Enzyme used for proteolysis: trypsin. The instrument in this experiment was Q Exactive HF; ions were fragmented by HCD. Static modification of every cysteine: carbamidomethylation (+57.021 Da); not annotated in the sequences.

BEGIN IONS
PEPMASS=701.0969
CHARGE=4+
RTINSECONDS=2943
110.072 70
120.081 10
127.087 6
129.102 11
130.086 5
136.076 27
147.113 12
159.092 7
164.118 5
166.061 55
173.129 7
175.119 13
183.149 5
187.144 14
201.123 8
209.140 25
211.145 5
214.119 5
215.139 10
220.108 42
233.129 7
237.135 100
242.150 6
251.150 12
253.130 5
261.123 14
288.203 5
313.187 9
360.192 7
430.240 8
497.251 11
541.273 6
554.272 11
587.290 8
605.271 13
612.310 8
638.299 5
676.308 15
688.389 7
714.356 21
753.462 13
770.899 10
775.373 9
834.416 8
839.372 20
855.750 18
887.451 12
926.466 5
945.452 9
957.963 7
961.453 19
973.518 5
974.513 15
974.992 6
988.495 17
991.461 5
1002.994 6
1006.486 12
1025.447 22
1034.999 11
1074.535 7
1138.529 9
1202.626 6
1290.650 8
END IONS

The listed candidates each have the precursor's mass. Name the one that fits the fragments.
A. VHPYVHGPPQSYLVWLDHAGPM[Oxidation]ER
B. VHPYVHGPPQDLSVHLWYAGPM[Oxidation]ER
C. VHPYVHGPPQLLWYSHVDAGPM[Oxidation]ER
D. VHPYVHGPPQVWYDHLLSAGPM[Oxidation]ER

The answer is B, VHPYVHGPPQDLSVHLWYAGPM[Oxidation]ER.

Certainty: 99%
Peak annotations:
  237.135 b2
  110.072 immonium H
  136.076 immonium Y
  209.140 a2
  1025.447 y8
  714.356 b13 2+
  839.372 y7
  961.453 y8-CH4SO
  855.750 y22 3+
  676.308 y6
  261.123 internal-PY
  605.271 y5
  175.119 y1
  251.150 internal-HL
  887.451 b8
  1006.486 y17 2+
  497.251 b4
  554.272 internal-PYVHG
  1034.999 y18 2+
  775.373 y7-CH4SO
  1138.529 y9
  612.310 y6-CH4SO
  201.123 internal-LS
  159.092 immonium W
  173.129 internal-LS-CO
  233.129 internal-PY-CO
  1074.535 y9-CH4SO
  360.192 internal-PYV
  957.963 y16 2+
  1002.994 y18-CH4SO 2+
  541.273 y5-CH4SO
  638.299 y10 2+